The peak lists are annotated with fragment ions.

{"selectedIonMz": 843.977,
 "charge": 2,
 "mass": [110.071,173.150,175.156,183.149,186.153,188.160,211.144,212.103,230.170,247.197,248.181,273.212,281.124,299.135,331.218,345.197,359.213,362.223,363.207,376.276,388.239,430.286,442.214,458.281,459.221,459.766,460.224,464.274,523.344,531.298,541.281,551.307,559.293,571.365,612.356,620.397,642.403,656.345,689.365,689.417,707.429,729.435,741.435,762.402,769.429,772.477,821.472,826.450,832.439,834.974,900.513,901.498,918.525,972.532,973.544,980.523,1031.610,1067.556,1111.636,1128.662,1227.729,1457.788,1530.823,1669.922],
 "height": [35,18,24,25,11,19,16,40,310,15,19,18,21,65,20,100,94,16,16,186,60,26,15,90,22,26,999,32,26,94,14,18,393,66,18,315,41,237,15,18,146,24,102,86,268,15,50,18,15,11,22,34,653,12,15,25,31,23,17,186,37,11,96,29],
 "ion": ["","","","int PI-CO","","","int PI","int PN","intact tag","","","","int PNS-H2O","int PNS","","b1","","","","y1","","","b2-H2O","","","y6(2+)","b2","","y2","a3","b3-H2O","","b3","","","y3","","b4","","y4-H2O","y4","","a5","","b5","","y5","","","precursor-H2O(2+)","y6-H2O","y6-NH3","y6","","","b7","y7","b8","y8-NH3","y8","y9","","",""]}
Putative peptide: (+229.16)-DDVPIPNSPFK(+229.16) [0.99]
Molecular formula: C72[13C]8H125N15[15N]2O22; Intensity explained: 82%; Bond coverage: 10 of 10; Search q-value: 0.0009; Organism: Homo sapiens; Measured neutral mass: 1685.939 Da; Cleavage: one end was not made by the enzyme; Order taken from the database: none

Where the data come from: The sample originates from Homo sapiens. Sample conditions: material: esophageal biopsy; multiplexed: Barrett's esophagus, paired adjacent normal and non-Barrett's control biopsies. Proteolysis was carried out with trypsin. For these measurements the instrument was Q Exactive HF-X. The software merged each recognised isotope cluster into one peak at charge 1.